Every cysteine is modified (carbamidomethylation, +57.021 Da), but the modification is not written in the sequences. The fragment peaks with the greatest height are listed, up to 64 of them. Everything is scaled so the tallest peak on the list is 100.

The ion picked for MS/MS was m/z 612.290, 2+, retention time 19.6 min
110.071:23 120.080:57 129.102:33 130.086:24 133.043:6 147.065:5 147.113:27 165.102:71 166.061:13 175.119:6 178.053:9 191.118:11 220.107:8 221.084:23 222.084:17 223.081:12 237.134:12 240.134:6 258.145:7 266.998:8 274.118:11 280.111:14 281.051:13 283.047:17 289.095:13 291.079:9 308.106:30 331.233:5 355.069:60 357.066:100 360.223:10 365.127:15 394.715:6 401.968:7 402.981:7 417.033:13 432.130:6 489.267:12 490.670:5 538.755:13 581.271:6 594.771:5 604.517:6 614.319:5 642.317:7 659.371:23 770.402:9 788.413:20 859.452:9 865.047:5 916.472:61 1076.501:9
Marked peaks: 120.080 is Imm-F; 129.102 is y1-H2O; 130.086 is y1-NH3; 133.043 is Imm-C(cam); 147.113 is y1; 280.111 is a2; 289.095 is internal-CGA; 308.106 is b2; 360.223 is y3; 365.127 is b3; 489.267 is y4; 538.755 is y10++; 659.371 is y6; 770.402 is y7-H2O; 788.413 is y7; 859.452 is y8; 916.472 is y9; 1076.501 is y10
Putative peptide: FCGAEGLENVK
Probability correct: 99%
Mods: only the fixed ones | Backbone bonds with an ion: 8 of 10 | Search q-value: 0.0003 | Order not shown by the fragments: G6-L7, N9-V10

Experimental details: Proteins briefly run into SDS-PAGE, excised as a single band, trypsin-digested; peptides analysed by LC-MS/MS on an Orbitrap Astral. Conditions of this sample: material: biological traces on historical clothing; extract: SDS-PAGE single band, trypsin digest. The enzyme used for digestion was trypsin. Instrument | Orbitrap Astral.